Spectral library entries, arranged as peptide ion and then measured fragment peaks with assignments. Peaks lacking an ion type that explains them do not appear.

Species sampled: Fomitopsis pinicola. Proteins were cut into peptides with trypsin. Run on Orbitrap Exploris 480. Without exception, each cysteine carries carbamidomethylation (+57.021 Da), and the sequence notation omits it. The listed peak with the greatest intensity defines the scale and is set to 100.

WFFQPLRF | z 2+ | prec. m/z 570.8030
[120.081,24] "imm. F"
[159.092,65] "imm. W"
[306.161,44] "a2"
[334.158,17] "b2"
[515.297,14] "y4-NH3"
[532.328,57] "y4"
[660.387,33] "y5"
[807.449,100] "y6"
[954.521,54] "y7"
Reliability: firm, 99%

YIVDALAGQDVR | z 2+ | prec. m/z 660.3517
[136.076,82] "imm. Y"
[175.119,27] "y1"
[249.160,100] "a2"
[274.188,48] "y2"
[277.156,47] "b2"
[286.141,15] "internal VDA"
[574.292,23] "y5"
[645.330,27] "y6"
[758.416,28] "y7"
[829.460,26] "y8"
[944.494,57] "y9"
[1043.546,61] "y10"
Reliability: firm, 99%